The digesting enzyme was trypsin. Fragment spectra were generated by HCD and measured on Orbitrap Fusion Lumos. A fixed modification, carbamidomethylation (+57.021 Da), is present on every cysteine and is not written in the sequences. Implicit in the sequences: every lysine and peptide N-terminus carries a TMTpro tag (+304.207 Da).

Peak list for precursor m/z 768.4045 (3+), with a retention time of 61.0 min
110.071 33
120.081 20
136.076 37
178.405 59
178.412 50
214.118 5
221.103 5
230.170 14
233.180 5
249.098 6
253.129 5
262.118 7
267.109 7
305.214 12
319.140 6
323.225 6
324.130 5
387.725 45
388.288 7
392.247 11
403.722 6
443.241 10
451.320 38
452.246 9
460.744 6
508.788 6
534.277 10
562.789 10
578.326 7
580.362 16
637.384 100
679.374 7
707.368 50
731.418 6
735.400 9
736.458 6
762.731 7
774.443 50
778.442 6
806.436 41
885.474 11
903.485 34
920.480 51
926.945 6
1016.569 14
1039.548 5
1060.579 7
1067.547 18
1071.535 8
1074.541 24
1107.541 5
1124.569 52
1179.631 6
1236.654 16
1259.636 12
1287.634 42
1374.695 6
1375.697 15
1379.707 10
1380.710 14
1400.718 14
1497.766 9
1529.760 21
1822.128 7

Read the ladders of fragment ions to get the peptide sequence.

A neutral mass of 2302.192 Da follows from the precursor at m/z 768.4045 with charge 3+.

The y ions, taken from the C-terminus, build up from water plus a proton (19.018):
y1 451.320: +432.302 = K(+304.21)
y2 580.362: +129.042 = E
y3 637.384: +57.022 = G
y4 774.443: +137.059 = H
y5 903.485: +129.042 = E
y6 1016.569: +113.084 = L/I
y7 1179.631: +163.062 = Y
y8 1236.654: +57.023 = G
y10 1497.766: +261.112 = tentatively F + N, order unknown
Difference between MH+ and the last y ion: 805.43 = residues left unassigned

b ions, from the N-terminus, starting at a proton (1.007):
b1 392.247: +391.240 = S with the terminal +304.21
b2 578.326: +186.079 = W
b3 707.368: +129.042 = E
b4 806.436: +99.068 = V
b5 920.480: +114.044 = N
b6 1067.547: +147.067 = F
b7 1124.569: +57.022 = G
b8 1287.634: +163.065 = Y
b9 1400.718: +113.084 = L/I
b10 1529.760: +129.042 = E

The sequence assigned to this spectrum is SWEVNFGYIEHGEK, and its computed mass is 2302.188 Da. The ladders do not distinguish L from I.

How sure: 99%
Ion assignments: y3 (637.384); b7 (1124.569); b5 (920.480); y4 (774.443); b3 (707.368); y4++ (387.725); b8 (1287.634); b4 (806.436); y1 (451.320); Y immonium (136.076); y5 (903.485); H immonium (110.071); b10 (1529.760); F immonium (120.081); b6 (1067.547); y2 (580.362); y8 (1236.654); y6 (1016.569); b9 (1400.718); a8 (1259.636); tag ion (305.214); b1 (392.247); y5-H2O (885.474); y5-H2O++ (443.241); y5++ (452.246); y10 (1497.766); b2 (578.326); int NF (262.118); parent-NH3+++ (762.731); a3 (679.374); int EH (267.109); y7 (1179.631); y6++ (508.788); int EH-H2O (249.098); b13++ (926.945); int NFG (319.140); a4 (778.442); int VN (214.118); a6 (1039.548); int EHG (324.130); b7-NH3 (1107.541)